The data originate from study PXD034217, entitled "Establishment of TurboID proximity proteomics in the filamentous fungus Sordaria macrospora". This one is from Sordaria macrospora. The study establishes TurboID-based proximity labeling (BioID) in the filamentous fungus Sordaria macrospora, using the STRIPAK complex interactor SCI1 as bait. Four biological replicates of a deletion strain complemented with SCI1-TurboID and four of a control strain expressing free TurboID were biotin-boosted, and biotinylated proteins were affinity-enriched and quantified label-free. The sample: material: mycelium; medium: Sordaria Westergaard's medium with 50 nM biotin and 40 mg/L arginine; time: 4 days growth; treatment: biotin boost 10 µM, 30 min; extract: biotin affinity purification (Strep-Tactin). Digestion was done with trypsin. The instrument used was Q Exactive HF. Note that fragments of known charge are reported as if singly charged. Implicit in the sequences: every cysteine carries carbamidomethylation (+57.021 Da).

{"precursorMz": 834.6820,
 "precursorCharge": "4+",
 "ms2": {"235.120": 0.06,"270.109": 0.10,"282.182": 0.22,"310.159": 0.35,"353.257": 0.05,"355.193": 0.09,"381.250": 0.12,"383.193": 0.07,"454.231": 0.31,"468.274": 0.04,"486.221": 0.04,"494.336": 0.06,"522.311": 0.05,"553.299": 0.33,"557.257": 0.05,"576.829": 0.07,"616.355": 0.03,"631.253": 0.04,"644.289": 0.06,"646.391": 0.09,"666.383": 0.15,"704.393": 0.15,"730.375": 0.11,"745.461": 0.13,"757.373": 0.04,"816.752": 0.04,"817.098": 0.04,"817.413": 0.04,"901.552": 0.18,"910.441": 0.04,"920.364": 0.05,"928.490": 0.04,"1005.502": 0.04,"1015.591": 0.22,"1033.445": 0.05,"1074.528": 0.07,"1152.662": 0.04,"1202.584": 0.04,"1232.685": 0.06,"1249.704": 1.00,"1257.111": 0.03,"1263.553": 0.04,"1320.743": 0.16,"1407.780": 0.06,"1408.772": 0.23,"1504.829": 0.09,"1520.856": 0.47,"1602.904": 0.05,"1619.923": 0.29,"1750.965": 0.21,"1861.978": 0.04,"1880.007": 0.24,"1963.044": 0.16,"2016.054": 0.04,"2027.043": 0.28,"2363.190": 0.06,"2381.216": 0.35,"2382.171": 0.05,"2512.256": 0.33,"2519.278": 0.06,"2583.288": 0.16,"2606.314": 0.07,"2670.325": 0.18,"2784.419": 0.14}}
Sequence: GDPLAVLSAM[Oxidation]K[Biotin]MEMVISAPHNGVVSTLAVR (0.45) or GDPLAVLSAMK[Biotin]M[Oxidation]EMVISAPHNGVVSTLAVR (0.35) or GDPLAVLSAMK[Biotin]MEM[Oxidation]VISAPHNGVVSTLAVR (0.05)
The doubt is over which residue is modified.
Protein: Pyruvate carboxylase (SMACR_05967, A0A8S8ZUM7)
Position in protein: 1104-1133
Protein's organism: Sordaria macrospora
Neutral mass: 3334.699 Da
Peak assignments, taking the likeliest candidate: PH internal (235.120), b3 (270.109), PLA internal (282.182), PLAV internal (381.250), b4 (383.193), b5 (454.231), K[Biotin]M internal (486.221), PLAVL internal (494.336), b6 (553.299), y11++ (576.829), y12-H2O++ (616.355), y6 (646.391), b7 (666.383), y14++ (704.393), y7 (745.461), y9 (901.552), y10 (1015.591), y12-NH3 (1232.685), y12 (1249.704), y13 (1320.743), y14 (1407.780), y15 (1520.856), y16-NH3 (1602.904), y16 (1619.923), y17 (1750.965), y18 (1880.007), y21 (2512.256), y22 (2583.288), y23-CH4SO (2606.314), y23 (2670.325)